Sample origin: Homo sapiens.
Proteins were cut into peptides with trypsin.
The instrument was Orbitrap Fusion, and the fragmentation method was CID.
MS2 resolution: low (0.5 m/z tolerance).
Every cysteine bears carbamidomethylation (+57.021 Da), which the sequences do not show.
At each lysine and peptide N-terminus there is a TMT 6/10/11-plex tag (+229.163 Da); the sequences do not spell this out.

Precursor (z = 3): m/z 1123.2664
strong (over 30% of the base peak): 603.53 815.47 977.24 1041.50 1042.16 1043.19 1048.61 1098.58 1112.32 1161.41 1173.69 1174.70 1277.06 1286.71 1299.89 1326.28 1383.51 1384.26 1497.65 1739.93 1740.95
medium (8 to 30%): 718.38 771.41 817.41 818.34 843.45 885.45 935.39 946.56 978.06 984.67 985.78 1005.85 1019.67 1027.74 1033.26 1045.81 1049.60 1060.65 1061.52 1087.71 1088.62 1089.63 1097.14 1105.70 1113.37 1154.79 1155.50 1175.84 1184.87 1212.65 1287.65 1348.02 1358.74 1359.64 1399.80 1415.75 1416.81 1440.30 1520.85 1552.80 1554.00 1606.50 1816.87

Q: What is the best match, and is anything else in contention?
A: VLESINVQMDENTLHEILNEVDLNK [99%]

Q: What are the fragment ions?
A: 603.53 = y3 | 1383.51 = b22^2 | 1173.69 = y8 | 1041.50 = b16^2 | 1286.71 = y9 | 977.24 = b15^2 | 1154.79 = b18^2 | 718.38 = y4 | 1060.65 = y7 | 984.67 = b7 | 817.41 = y5 | 1415.75 = y10 | 1287.65 = y9 13C | 885.45 = b6 | 1005.85 = y15^2 | 985.78 = b7 13C | 1358.74 = b10 | 946.56 = y6 | 1552.80 = y11 | 771.41 = b5

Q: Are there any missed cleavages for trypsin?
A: No site was missed.

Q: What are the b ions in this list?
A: b5, b6, b7, b10, b15, b16, b18 and b22.

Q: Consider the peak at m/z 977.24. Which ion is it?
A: The ion b15^2 accounts for m/z 977.24: the first 15 residues (VLESINVQMDENTLH), charge 2+.

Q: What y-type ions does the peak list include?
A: y3, y4, y5, y6, y7, y8, y9, y10, y11 and y15.